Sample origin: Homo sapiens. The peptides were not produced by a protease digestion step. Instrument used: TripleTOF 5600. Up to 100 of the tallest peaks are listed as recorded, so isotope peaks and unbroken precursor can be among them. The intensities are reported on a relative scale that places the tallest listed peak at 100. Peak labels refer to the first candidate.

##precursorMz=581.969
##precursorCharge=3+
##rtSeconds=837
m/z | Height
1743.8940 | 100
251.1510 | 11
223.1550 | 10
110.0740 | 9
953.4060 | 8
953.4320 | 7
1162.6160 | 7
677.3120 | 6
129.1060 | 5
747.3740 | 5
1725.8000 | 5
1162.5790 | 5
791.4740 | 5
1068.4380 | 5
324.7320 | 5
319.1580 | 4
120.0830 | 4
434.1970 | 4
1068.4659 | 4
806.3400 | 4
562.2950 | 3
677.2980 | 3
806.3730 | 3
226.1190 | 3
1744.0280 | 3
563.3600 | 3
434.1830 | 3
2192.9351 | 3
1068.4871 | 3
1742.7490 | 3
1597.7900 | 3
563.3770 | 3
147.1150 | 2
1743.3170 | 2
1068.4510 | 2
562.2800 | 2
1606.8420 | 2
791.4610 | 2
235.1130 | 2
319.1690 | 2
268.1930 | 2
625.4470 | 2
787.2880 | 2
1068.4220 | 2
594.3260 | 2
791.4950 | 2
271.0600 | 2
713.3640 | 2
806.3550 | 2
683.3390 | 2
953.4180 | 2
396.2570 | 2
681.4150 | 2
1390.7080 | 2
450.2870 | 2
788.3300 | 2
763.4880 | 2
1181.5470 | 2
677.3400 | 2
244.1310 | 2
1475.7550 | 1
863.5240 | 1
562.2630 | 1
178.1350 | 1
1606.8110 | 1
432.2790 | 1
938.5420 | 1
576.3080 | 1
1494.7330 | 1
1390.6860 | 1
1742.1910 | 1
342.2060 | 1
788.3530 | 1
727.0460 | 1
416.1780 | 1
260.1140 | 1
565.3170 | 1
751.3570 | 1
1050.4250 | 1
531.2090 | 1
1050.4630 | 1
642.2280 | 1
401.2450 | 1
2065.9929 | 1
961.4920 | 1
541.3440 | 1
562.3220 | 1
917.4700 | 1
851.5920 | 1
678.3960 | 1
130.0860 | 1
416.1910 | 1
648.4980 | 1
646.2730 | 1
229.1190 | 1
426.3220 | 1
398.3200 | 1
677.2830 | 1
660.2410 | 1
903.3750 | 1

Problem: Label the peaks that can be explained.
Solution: 147.1150 (y1); 319.1580 (y3); 434.1830 (y4); 562.2800 (y5); 677.3120 (y6); 806.3550 (y7); 953.4180 (y8); 1068.4510 (y9); 1181.5470 (y10); 683.3390 (y12^2+); 747.3740 (y13^2+); 1606.8420 (y14); 251.1510 (b2); 450.2870 (b4); 563.3600 (b5); 791.4740 (b7); 938.5420 (b8); 713.3640 (b12^2+); 1597.7900 (b14); 130.0860 (y1-17); 244.1310 (y2-18); 416.1780 (y4-18); 788.3530 (y7-18); 1050.4250 (y9-18); 1475.7550 (y13-18); 432.2790 (b4-18); 223.1550 (a2); 763.4880 (a7); 1743.8940 (precursor); 342.2060 (internal LLD); 110.0740 (imm(H)); 120.0830 (imm(F))

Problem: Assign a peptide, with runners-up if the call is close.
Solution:
* HLKALLDFEDKDGDK (prob. 0.99)

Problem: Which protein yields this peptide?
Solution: Major vault protein (MVP, Q14764), residues 122 to 136.

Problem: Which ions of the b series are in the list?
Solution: b2, b4, b5, b7, b8, b12 and b14.